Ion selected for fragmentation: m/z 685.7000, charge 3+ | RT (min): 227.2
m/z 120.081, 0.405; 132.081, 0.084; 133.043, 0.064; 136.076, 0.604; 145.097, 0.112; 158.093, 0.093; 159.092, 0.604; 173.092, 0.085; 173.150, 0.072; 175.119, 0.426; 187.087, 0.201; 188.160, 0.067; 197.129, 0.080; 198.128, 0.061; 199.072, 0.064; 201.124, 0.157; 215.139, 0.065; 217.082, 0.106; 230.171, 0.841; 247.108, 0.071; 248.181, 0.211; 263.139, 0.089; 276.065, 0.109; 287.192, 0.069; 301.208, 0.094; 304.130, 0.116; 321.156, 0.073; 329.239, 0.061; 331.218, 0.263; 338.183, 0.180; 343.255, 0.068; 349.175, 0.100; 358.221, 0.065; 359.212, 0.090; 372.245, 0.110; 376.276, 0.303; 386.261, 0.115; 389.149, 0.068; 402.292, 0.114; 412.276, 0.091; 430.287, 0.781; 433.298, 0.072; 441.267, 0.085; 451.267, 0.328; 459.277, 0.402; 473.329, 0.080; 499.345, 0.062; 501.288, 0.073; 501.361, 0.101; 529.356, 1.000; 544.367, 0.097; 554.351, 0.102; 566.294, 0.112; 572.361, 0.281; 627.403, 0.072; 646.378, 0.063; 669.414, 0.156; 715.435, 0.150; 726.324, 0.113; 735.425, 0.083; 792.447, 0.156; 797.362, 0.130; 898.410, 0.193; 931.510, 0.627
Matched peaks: y1 (175.119), y2 (338.183), y3 (451.267), y4 (566.294), y5 (726.324), y6 (797.362), y7 (898.410), b1 (331.218), b2 (430.287), b3 (529.356), b4 (715.435), b6 (931.510), y1-NH3 (158.093), y2-NH3 (321.156), b2-H2O (412.276), a2 (402.292), a3 (501.361), internal-TA-CO (145.097), internal-TA (173.092), internal-LT-H2O (197.129), internal-TD-H2O (199.072), internal-LT (215.139), internal-TD (217.082), internal-C[Carbamidomethyl]D (276.065), internal-C[Carbamidomethyl]DL (389.149), imm. C(cam) (133.043), imm. Y (136.076), imm. W (159.092), tag ion (230.171)
Interpretation: [TMT6plex]-TVVWTDLLTAC[Carbamidomethyl]DLYR
Match confidence: 99%
Modifications: a TMT 6/10/11-plex tag on the N-terminus and carbamidomethylation on C11; Chemical formula: C90[13C]4H148N21[15N]O27S; Theoretical neutral mass: 2054.0710 Da; Matched intensity: 63%; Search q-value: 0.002; Precursor neutral mass: 2054.078 Da; Peptide ends: one end was not made by the enzyme

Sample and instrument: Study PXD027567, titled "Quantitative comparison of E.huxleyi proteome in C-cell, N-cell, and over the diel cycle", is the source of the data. The analysed material came from Emiliania huxleyi. The protease here was trypsin. MS instrument: Q Exactive HF | fragmentation: HCD.